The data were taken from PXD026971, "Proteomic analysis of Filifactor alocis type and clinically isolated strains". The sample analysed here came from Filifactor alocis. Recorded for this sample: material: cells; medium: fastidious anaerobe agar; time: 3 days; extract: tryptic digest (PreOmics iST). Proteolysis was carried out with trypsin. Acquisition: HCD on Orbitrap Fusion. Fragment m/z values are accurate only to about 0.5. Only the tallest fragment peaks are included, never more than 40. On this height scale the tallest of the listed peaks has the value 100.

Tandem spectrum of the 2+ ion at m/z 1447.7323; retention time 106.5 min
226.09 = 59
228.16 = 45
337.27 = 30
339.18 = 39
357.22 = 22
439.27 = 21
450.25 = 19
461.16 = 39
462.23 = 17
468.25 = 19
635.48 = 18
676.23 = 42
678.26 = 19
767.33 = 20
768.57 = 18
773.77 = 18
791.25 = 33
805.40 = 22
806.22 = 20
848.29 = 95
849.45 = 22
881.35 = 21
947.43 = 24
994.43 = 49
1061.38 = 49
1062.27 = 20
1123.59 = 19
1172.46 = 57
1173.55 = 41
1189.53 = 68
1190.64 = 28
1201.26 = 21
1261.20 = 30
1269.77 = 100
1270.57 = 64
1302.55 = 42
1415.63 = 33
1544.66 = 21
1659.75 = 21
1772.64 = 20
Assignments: 228.16 (b2+); 339.18 (b3-H2O+); 357.22 (b3+); 461.16 (y3+); 676.23 (y5+); 678.26 (b6-NH3+); 791.25 (y6+); 805.40 (b7-H2O+); 848.29 (y7+); 849.45 (y7+ isotope); 947.43 (y8+); 1061.38 (y9+); 1062.27 (y9+ isotope); 1172.46 (y10-NH3+); 1173.55 (y10-NH3+ isotope); 1189.53 (y10+); 1190.64 (y10+ isotope); 1269.77 (y22++); 1302.55 (y11+); 1415.63 (y12+); 1544.66 (y13+); 1659.75 (y14+); 1772.64 (y15+)
Suggested sequence: NIEPQIQGELIDELIQNVGDSQWQK, firm, 99%
Mods: none; Monoisotopic mass: 2893.4458 Da; Intensity explained: 66%; Backbone bonds with an ion: 14 of 24; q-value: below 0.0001; Order not shown by the fragments: N1-I2, P4-L10, S21-Q22, W23-K25